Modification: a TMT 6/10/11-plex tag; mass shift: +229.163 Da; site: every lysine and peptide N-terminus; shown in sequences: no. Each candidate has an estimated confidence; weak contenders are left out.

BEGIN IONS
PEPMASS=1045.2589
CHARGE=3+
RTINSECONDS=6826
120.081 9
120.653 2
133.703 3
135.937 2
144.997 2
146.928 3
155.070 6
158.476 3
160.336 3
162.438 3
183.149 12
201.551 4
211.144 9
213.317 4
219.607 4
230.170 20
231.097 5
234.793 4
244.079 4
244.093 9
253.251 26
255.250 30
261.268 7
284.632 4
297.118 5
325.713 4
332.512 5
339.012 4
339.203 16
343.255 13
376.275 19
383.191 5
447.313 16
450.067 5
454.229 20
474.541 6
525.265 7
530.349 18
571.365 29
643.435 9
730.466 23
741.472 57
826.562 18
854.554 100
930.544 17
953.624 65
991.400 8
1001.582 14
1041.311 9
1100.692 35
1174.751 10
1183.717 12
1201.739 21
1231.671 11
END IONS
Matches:
* LIDLGLVFTPIQDAITEAAESLM(+15.99)AK (very likely)
PTMs: oxidation on M23; Theoretical neutral mass: 3132.7398 Da; Matched intensity: 75%; Bonds covered: 9 of 24; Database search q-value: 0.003; Source protein: NAD-dependent epimerase/dehydratase domain-containing protein (KIW84_014678, A0A9D5BNQ3); Residues: 302-326; Neutral mass: 3132.755 Da; Residues the ladder does not order: I2-D3, L4-G5, P10-M23
Annotated peaks: 376.275 (y1 +K), 447.313 (y2 +A), 343.255 (b1 +L), 571.365 (b3 +ID), 741.472 (b5 +LG), 854.554 (b6 +L), 953.624 (b7 +V), 1100.692 (b8 +F), 1201.739 (b9 +T), 530.349 (y3-CH4SO), 643.435 (y4-CH4SO), 730.466 (y5-CH4SO), 930.544 (y7-CH4SO), 1001.582 (y8-CH4SO), 1231.671 (y10-CH4SO), 826.562 (a6), 183.149 (internal-PI-CO), 211.144 (internal-PI), 231.097 (internal-TE), 244.093 (internal-QD), 339.203 (internal-PIQ), 454.229 (internal-PIQD), 525.265 (internal-PIQDA), 120.081 (imm. F), 230.170 (tag ion)

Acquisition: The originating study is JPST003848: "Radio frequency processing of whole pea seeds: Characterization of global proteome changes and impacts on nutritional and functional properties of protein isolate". The sample under study is from Lathyrus oleraceus subsp. oleraceus. Yellow pea seeds were treated with radio frequency processing and the protein isolate was analysed by TMT-labelled global proteomics. Runs are fractions of two TMT plexes; the mixed conditions are labelled within each run. Recorded for this sample: material: seed protein isolate. enzyme=trypsin. Measurements were performed with Q Exactive as the instrument.